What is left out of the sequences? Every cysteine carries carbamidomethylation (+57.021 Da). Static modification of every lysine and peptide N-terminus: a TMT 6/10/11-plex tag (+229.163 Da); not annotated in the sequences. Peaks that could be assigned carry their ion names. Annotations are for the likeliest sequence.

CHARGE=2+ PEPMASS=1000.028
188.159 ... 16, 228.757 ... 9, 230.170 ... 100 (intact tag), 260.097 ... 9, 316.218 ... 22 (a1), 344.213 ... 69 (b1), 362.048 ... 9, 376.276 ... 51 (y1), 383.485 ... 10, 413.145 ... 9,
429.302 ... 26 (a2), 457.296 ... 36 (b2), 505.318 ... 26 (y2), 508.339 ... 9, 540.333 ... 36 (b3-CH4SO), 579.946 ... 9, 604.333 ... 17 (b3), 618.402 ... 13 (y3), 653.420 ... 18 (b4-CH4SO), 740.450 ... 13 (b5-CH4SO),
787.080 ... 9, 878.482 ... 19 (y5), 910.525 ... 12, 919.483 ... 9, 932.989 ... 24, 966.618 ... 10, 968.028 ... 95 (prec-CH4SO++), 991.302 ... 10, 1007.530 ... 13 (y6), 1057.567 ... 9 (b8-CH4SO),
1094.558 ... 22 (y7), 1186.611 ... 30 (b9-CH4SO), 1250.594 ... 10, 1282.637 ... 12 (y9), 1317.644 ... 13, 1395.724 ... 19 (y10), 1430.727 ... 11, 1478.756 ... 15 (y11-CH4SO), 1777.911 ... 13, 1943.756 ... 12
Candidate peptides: {"NLM[Oxidation]LSTSEEMIEK": 0.99}
Theoretical neutral mass: 1998.0419 Da | Share of listed intensity explained: 75% | Backbone bonds with an ion: 10 of 12 | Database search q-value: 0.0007 | Protein: APOBEC1 complementation factor (A1cf, Q5YD48) | Precursor neutral mass: 1998.041 Da

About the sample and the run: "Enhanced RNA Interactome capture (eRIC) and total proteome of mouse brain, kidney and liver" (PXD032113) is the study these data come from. organism=Mus musculus. Sample details: strain: C57BL/6J; genotype: wild type. Proteins were digested with trypsin. Measurements were performed with Orbitrap Fusion Lumos as the instrument.